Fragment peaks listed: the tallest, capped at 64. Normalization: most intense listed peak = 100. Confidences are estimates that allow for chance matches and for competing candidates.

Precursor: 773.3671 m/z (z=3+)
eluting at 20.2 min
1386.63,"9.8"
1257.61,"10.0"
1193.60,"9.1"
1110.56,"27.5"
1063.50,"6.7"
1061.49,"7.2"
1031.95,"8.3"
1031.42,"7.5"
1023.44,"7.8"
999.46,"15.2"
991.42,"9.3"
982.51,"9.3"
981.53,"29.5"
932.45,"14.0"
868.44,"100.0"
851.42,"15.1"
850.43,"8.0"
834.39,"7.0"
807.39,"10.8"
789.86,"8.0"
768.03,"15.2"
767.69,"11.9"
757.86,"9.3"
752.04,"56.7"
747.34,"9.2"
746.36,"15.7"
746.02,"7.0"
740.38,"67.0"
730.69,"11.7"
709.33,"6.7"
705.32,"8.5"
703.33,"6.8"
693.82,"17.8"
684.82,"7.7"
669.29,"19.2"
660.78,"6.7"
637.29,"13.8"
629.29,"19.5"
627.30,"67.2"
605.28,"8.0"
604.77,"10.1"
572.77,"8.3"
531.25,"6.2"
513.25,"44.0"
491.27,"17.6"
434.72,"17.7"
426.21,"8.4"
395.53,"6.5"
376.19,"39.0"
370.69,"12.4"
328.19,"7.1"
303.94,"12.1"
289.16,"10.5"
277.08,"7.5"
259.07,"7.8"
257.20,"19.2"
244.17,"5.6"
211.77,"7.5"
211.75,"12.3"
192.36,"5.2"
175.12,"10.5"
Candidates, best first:
* KKM(ox)EGDLNEM(ox)EIQLNHSNR, 99%
Formula: C93H156N30O35S2; Matched intensity: 76%; Bonds covered: 13 of 18; Precursor neutral mass: 2317.079 Da
Assignments: y7 = 868.44 | y5 = 627.30 | y6 = 740.38 | precursor-CH4SO+++ = 752.04 | y4 = 513.25 | y3 = 376.19 | y8 = 981.53 | y9 = 1110.56 | y10++ = 629.29 | b11++ = 669.29 | b2 = 257.20 | y11++ = 693.82 | y7++ = 434.72 | y8++ = 491.27 | y7-NH3 = 851.42 | b8 = 932.45 | y6++ = 370.69 | precursor-NH3+++ = 767.69 | y13++ = 807.39 | y1 = 175.12 | y2 = 289.16 | b10++ = 604.77 | y10 = 1257.61 | y11 = 1386.63 | y10-CH4SO = 1193.60 | b6 = 705.32 | y7-NH3++ = 426.21 | y7-H2O = 850.43 | b13++ = 789.86 | M(ox)E-H2O internal = 259.07 | y11-H2O++ = 684.82 | M(ox)E internal = 277.08 | b9 = 1061.49 | b11-NH3++ = 660.78 | b18-H2O++ = 1063.50 | b9++ = 531.25

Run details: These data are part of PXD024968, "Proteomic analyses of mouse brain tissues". This one is from Mus musculus. Enzyme used for proteolysis: trypsin. For these measurements the instrument was Q Exactive HF and fragmentation was done by HCD.